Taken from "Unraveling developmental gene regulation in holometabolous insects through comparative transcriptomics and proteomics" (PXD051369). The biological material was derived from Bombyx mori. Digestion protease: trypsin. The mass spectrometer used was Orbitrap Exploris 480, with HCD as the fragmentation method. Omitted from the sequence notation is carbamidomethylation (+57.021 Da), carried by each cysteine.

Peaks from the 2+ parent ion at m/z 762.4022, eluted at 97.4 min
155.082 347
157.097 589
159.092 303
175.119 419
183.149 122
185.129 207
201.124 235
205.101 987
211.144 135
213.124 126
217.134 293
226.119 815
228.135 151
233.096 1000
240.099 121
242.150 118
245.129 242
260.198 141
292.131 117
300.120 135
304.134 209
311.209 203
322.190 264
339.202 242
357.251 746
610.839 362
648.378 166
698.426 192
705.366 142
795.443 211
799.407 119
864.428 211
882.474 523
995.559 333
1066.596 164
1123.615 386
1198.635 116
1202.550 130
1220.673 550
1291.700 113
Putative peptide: TMAPGALSFYQPLK - 99%
Mass error: +2.9 ppm
Share of listed intensity explained: 69%
Cleavages seen: 10 of 13
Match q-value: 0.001
Precursor neutral mass: 1522.790 Da
Cleavage: one end was not made by the enzyme
Order not fixed by the main ion series: T1-M2, Y10-Q11, L13-K14
What each peak is:
ion	m/z
b2	233.10
a2	205.10
QP internal	226.12
y3	357.25
y11	1220.67
y7	882.47
y10	1123.62
y11 2+	610.84
PG internal	155.08
y8	995.56
QPL internal	339.20
LS internal	201.12
y6	795.44
b3	304.13
AL internal	185.13
y5	648.38
y9	1066.60
y2	260.20
PL internal	211.14
PL-CO internal	183.15
GAL internal	242.15
YQ internal	292.13
y12	1291.70